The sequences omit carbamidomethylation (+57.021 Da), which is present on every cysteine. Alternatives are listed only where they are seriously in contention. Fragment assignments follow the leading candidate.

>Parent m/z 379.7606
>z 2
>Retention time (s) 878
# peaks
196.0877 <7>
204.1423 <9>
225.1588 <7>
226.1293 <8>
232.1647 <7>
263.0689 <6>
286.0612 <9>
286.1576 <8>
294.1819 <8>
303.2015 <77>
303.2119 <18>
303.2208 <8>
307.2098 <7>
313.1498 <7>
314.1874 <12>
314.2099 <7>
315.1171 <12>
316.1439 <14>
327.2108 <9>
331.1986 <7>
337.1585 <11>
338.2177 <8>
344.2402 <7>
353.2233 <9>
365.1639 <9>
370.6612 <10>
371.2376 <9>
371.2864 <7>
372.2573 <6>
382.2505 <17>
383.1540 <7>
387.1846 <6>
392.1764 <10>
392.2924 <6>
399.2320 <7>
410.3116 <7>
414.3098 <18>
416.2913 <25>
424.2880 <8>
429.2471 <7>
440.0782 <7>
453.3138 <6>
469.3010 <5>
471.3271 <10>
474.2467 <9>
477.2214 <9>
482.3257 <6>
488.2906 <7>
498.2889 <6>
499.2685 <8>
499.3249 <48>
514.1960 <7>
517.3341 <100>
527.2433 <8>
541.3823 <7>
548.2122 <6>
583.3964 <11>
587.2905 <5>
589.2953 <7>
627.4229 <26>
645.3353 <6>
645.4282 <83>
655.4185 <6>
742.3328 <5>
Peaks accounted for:
303.20	y3
416.29	y4
517.33	y5
645.43	y6
499.32	y5-H2O
627.42	y6-H2O
314.21	y6-H2O 2+
225.16	b2-NH3
First choice: LKTLVGK (probable)
PTMs: none
Elemental formula: C35H67N9O9
Precursor error: +0.6 ppm
Intensity explained: 44%
Bonds covered: 4 of 6
Protein match: Beta-barrel assembly machine (BAM) protein BamF (bamF, A0A0H3C6G4)
Position in protein: 165-171
Organism: Caulobacter vibrioides
Measured neutral mass: 757.507 Da

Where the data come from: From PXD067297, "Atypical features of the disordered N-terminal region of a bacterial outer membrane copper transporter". The sample is from Caulobacter vibrioides NA1000. Recorded for this sample: strain: NA1000; medium: PYE. Proteolysis was carried out with trypsin. Run on timsTOF Pro.